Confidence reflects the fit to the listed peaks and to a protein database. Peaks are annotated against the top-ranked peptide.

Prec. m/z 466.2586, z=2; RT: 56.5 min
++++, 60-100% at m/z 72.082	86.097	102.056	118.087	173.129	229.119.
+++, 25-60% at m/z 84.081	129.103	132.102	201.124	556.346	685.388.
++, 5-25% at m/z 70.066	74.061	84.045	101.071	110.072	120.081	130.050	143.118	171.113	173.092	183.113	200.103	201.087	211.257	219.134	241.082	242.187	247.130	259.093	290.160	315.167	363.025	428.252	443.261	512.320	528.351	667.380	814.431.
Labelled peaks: 118.087: y1, 72.082: imm. V, 86.097: imm. L/I, 229.119: y2-H2O, 102.056: imm. E, 556.346: b5, 685.388: b6, 84.081: imm. K-NH3, 84.045: imm. E-H2O, 814.431: b7, 259.093: int. EE, 528.351: a5, 241.082: int. EE-H2O, 101.071: imm. Q, 443.261: b4, 315.167: int. SQV, 247.130: y2, 428.252: int. SQVL, 667.380: b6-H2O
Rank 1: KSQVLEEV (70%); KEGKLEEV (15%); other (15%)
The evidence is split between these peptides.
Neutral mass: 930.503 Da

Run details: Organism(s): Homo sapiens. The sample: strain: HAP1; material: cultured cells; extract: HLA class I immunopeptides (W6/32 immunoprecipitation). The peptides were measured without protease digestion. Instrument used: Q Exactive HF. Fragmentation used: HCD.